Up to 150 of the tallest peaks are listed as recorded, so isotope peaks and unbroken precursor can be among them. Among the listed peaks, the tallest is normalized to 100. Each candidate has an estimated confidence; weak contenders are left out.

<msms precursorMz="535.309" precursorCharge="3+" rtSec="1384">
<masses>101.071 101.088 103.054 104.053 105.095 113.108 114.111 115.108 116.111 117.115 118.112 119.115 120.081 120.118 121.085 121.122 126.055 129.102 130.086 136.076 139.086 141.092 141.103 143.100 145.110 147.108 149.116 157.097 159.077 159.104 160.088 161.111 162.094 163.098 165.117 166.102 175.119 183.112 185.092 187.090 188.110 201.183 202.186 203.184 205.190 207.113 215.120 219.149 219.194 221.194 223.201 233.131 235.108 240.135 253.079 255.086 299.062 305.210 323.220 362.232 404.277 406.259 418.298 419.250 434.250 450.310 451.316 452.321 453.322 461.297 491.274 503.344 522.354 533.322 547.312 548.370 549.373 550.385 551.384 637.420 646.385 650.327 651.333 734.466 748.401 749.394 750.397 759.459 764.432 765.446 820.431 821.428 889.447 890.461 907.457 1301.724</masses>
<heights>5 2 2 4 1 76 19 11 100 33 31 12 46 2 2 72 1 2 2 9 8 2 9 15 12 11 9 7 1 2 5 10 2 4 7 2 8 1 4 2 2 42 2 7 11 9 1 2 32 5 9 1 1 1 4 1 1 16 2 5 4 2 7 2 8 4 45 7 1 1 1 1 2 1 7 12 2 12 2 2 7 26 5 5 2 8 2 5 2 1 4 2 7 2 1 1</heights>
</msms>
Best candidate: (itraq8)-ETDVASFVK(itraq8) (near certain)
Monoisotopic mass: 1602.9078 Da
Matched intensity: 55%
Bonds covered: 7 of 8
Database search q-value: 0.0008
Measured neutral mass: 1602.905 Da
Order taken from the database: T2-D3
Peak identities:
m/z 113.108: tag reporter
m/z 114.111: tag reporter
m/z 115.108: tag reporter
m/z 116.111: tag reporter
m/z 117.115: tag reporter
m/z 118.112: tag reporter
m/z 119.115: tag reporter
m/z 120.118: tag reporter
m/z 121.122: tag reporter
m/z 305.210: intact tag
m/z 406.259: a1
m/z 434.250: b1
m/z 451.316: y1
m/z 452.321: y1 iso1
m/z 453.322: y1 iso2
m/z 550.385: y2
m/z 551.384: y2 iso1
m/z 650.327: b3
m/z 651.333: b3 iso1
m/z 749.394: b4
m/z 750.397: b4 iso1
m/z 820.431: b5
m/z 821.428: b5 iso1
m/z 889.447: b6-H2O
m/z 907.457: b6

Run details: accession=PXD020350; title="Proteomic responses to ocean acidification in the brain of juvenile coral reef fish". Sample origin: Acanthochromis polyacanthus. Protease used: trypsin. The instrument was Q Exactive HF.